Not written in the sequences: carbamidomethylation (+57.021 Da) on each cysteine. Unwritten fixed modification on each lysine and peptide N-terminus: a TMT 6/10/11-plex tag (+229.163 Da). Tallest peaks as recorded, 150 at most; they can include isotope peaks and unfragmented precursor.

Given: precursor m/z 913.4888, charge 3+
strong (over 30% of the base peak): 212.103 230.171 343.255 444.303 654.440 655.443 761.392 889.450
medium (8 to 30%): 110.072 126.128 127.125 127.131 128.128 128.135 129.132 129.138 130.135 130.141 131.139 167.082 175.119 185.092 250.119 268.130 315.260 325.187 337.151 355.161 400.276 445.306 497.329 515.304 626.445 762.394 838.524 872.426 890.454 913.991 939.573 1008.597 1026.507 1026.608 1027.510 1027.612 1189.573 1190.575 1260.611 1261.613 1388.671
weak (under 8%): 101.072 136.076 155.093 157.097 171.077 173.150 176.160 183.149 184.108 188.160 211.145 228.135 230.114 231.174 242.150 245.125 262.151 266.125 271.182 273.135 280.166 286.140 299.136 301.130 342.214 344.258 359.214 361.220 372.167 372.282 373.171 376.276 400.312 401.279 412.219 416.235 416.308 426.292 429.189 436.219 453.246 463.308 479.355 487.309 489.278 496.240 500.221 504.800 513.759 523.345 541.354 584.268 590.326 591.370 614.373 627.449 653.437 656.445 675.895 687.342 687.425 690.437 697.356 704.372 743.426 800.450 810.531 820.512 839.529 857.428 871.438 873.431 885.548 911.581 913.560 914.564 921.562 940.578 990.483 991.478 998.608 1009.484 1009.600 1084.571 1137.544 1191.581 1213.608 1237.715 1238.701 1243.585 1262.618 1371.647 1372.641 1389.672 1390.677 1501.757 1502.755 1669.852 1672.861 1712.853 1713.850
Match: LTPIPSTSPNLQAYHQGNTQVSR
Certainty: 0.99
Mods: only the fixed ones; Precursor error: +3.5 ppm; Bond coverage: 20 of 22; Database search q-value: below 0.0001; From protein: Exopolyphosphatase PRUNE1 (Prune1, Q8BIW1); Organism: Mus musculus; Precursor neutral mass: 2737.445 Da
Labelled peaks: Q immonium 101.072; H immonium 110.072; reporter 126.128; reporter 127.125; reporter 127.131; reporter 128.128; reporter 128.135; reporter 129.132; reporter 129.138; reporter 130.135; reporter 130.141; reporter 131.139; Y immonium 136.076; int. PS-CO 157.097; int. PS-H2O 167.082; y1 175.119; int. PI-CO 183.149; int. PN-CO 184.108; int. PS 185.092; int. PI 211.145; int. PN 212.103; int. NL 228.135; int. TQ 230.114; cleaved tag 230.171; cleaved tag 13C 231.174; int. LQ 242.150; y2-NH3 245.125; y2 262.151; int. HQ 266.125; int. PST-H2O 268.130; int. YH-CO 273.135; int. PST 286.140; int. SPN 299.136; int. YH 301.130; a1 315.260; int. PNL 325.187; b1 343.255; b1 13C 344.258; y3 361.220; int. AYH 372.167; int. PSTS 373.171; int. SPNL 412.219; a2 416.308; b2-H2O 426.292; int. YHQ 429.189; y8-H2O++ 436.219; b2 444.303; b2 13C 445.306; int. PNLQ 453.246; y4 489.278; y9++ 513.759; b3-H2O 523.345; b3 541.354; int. PSTSPN 584.268; y5 590.326; a4 626.445; a4 13C 627.449; b4 654.440; b4 13C 655.443; b4 13C2 656.445; y6-NH3 687.342; y6 704.372; y7 761.392; y7 13C 762.394; a6 810.531; b6-H2O 820.512; b6 838.524; b6 13C 839.529; y8-H2O 871.438; y8-NH3 872.426; y8-NH3 13C 873.431; y8 889.450; y8 13C 890.454; a7 911.581; b7-H2O 921.562; b7 939.573; b7 13C 940.578; a8 998.608; b8-H2O 1008.597; y9-NH3 1009.484; b8-H2O 13C 1009.600; y9 1026.507; b8 1026.608; y9 13C 1027.510; b8 13C 1027.612; y10 1189.573; y10 13C 1190.575; y10 13C2 1191.581; y11-NH3 1243.585; y11 1260.611; y11 13C 1261.613; y11 13C2 1262.618; y12-NH3 1371.647; y12-NH3 13C 1372.641; y12 1388.671; y12 13C 1389.672; y12 13C2 1390.677; y13 1501.757; y13 13C 1502.755; y15 1712.853; y15 13C 1713.850

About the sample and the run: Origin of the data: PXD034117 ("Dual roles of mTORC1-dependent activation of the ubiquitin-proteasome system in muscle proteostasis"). The sample analysed here came from Mus musculus. Sample details: material: skeletal muscle. The enzyme used for digestion was trypsin. Instrument = Q Exactive HF.